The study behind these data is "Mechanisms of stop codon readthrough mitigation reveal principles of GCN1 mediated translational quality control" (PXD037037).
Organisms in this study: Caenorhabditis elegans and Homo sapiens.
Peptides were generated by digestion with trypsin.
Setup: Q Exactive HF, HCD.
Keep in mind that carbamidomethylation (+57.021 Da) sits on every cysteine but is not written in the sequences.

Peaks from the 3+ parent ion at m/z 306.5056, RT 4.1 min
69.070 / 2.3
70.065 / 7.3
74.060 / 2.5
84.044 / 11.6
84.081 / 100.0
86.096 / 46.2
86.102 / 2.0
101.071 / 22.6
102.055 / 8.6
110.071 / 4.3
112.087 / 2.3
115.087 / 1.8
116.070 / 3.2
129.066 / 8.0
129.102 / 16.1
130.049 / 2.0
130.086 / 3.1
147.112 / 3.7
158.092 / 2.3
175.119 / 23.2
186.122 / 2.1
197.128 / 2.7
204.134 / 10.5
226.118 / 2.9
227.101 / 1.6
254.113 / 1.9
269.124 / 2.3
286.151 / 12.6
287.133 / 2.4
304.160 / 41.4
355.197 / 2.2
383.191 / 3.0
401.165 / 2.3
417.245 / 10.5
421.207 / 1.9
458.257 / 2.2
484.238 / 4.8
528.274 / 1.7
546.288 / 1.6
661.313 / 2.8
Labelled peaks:
ion	m/z
imm(E-18)	84.044
imm(K-17)	84.081
imm(L/I)	86.096
imm(E)	102.055
imm(R-17)	112.087
b2^2	129.102
y1-17	158.092
y1	175.119
y2-18	286.151
y2-17	287.133
y2	304.160
b3-17	355.197
y3	417.245
b4-17	484.238
y4-18	528.274
y4	546.288
y5	661.313
What it could be:
* KKDELER [confident, 99%]
Modifications: none
Molecular formula: C38H68N12O14
Monoisotopic mass: 916.4978 Da
Mass error: -3.1 ppm
Intensity explained: 75%
Cleavages seen: 5 of 6
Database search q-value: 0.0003
Order not shown by the fragments: none